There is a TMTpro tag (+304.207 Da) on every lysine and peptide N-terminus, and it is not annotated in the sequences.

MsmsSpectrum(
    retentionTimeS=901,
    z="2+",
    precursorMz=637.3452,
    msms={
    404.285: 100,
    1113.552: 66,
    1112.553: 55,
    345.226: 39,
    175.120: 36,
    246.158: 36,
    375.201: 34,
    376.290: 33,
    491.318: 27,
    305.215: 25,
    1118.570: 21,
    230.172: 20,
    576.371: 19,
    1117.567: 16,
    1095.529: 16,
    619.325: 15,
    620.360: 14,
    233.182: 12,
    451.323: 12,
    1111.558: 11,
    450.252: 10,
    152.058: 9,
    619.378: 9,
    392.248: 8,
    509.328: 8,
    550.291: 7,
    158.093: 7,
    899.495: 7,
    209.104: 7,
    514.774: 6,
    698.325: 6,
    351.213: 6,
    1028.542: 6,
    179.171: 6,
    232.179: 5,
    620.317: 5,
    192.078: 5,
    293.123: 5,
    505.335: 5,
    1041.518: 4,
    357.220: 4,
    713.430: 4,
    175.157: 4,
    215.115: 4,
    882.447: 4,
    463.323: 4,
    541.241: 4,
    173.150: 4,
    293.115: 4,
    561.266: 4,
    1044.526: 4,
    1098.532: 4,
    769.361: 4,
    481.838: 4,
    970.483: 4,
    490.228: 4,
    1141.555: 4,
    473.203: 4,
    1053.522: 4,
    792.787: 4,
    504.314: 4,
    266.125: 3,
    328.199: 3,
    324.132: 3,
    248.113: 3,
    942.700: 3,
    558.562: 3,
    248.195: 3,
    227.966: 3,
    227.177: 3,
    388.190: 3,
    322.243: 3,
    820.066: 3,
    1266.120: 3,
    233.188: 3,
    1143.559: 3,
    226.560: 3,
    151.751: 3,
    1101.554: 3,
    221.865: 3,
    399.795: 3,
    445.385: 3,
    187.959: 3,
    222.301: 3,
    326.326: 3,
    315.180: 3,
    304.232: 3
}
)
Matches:
1. SLAHADEAR (prob. 0.90)
Molecular formula: C47[13C]7H89N15[15N]2O18
Precursor mass error: +0.9 ppm
Cleavages seen: 8 of 8
From protein: Unconventional myosin-XVIIIa (Myo18a, Q9JMH9)
Protein's organism: Mus musculus
Order not fixed by the main ion series: none
Peak identities:
* 175.120 = y1+
* 246.158 = y2+
* 375.201 = y3+
* 305.215 = cleaved tag
* 576.371 = b3+
* 450.252 = b6++
* 392.248 = b1+
* 550.291 = b8++
* 158.093 = y1-NH3+
* 899.495 = b6+
* 514.774 = b7++
* 698.325 = y6+
* 1028.542 = b7+
* 505.335 = b2+
* 357.220 = b4++
* 713.430 = b4+
* 882.447 = y8+
* 561.266 = y5+
* 769.361 = y7+
* 490.228 = y4+
* 473.203 = y4-NH3+
* 324.132 = HAD internal

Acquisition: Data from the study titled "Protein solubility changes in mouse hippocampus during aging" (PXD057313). The sample is from Mus musculus. The sample: run type: fraction series; material: hippocampus; fraction: 27. Enzyme used for proteolysis: trypsin. These are HCD spectra acquired on Orbitrap Exploris 480.